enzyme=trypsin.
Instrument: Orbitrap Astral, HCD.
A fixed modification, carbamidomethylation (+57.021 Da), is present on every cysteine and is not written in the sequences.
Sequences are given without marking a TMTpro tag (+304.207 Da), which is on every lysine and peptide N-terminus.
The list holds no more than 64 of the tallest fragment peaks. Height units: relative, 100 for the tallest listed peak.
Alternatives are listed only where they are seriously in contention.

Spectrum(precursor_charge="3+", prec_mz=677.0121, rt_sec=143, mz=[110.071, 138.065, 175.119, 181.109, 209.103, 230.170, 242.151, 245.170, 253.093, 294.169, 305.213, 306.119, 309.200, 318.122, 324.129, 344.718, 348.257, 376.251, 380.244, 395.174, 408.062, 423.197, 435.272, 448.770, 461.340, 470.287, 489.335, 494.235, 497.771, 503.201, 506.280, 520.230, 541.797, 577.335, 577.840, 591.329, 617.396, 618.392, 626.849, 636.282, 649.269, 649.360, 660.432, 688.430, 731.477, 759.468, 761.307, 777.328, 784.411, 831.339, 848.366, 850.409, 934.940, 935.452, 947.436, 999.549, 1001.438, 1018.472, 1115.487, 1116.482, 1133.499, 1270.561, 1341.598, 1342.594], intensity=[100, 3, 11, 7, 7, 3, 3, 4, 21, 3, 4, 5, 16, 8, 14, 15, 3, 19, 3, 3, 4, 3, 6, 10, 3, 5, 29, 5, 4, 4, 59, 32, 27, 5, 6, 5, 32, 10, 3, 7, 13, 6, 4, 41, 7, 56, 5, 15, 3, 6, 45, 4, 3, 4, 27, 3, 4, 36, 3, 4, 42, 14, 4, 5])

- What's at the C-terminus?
  Arginine (R).

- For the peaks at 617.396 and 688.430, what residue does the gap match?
  Measured gap 71.034 versus residue mass 71.037: a match to alanine (A).

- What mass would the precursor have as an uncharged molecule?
  2028.014 Da [(m/z − 1.00728) × 3].

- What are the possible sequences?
  1) AIQAAHDAVAQEGQCR - confident, 99%

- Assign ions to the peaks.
  110.07: imm H, 175.12: y(1), 181.11: internal AH-CO, 209.10: internal AH, 242.15: internal IQ, 253.09: internal HD, 305.21: intact tag, 318.12: y(2)-NH3, 324.13: internal AHD, 348.26: a(1), 376.25: b(1), 423.20: internal HDAV, 448.77: b(6)^2, 461.34: a(2), 489.34: b(2), 497.77: b(7)-NH3^2, 503.20: y(4)-NH3, 506.28: b(7)^2, 520.23: y(4), 541.80: b(8)^2, 591.33: b(9)^2, 617.40: b(3), 626.85: b(10)^2, 649.27: y(5), 660.43: a(4), 688.43: b(4), 731.48: a(5), 759.47: b(5), 777.33: y(6), 831.34: y(7)-NH3, 848.37: y(7), 947.44: y(8), 1001.44: y(9)-NH3, 1018.47: y(9), 1115.49: y(10)-H2O, 1116.48: y(10)-NH3, 1133.50: y(10), 1270.56: y(11), 1341.60: y(12), 1342.59: y(12)+i

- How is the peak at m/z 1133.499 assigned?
  The ion y(10) accounts for m/z 1133.499: the last 10 residues (DAVAQEGQCR), charge 1+.